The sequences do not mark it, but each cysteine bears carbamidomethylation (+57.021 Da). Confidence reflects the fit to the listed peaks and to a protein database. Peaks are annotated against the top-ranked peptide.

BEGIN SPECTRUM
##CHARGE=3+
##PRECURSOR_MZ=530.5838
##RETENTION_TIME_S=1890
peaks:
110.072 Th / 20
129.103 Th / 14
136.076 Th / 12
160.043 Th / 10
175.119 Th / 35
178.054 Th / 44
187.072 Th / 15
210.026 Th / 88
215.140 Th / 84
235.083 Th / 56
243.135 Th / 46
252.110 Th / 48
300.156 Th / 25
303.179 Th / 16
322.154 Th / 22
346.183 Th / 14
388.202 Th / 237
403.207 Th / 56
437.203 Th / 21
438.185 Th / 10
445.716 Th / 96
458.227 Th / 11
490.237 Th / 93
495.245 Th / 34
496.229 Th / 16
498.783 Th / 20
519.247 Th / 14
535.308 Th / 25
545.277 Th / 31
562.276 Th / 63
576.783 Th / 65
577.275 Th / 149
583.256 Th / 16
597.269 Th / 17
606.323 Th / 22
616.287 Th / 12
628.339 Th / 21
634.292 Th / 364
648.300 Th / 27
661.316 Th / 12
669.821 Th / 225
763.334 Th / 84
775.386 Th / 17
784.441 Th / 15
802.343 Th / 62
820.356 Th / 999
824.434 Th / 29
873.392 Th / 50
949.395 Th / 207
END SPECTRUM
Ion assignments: 388.202 y6++; 669.821 y10++; 445.716 y7++; 576.783 y9++; 562.276 y4+; 235.083 b2-NH3+; 873.392 y7-NH3+; 252.110 b2+; 175.119 y1+; 495.245 y8++; 437.203 y7-NH3++; 110.072 imm H; 136.076 imm Y; 438.185 b3+
Peptide call: NHWYVN[Deamidated]GRHYSR
Probability correct: 99%
Monoisotopic mass: 1588.7284 Da; Error: +0.8 ppm; From protein: Uncharacterized protein (CHLRE_09g398700v5, A0A2K3DCZ6); Observed mass: 1588.730 Da

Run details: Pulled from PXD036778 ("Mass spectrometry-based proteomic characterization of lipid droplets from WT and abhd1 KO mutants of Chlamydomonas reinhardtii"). This one is from Chlamydomonas reinhardtii. Sample conditions: material: isolated lipid droplets; treatment: nitrogen starvation; genotype: wild type. The enzyme used for digestion was trypsin. Mass spectrometer: Q Exactive HF.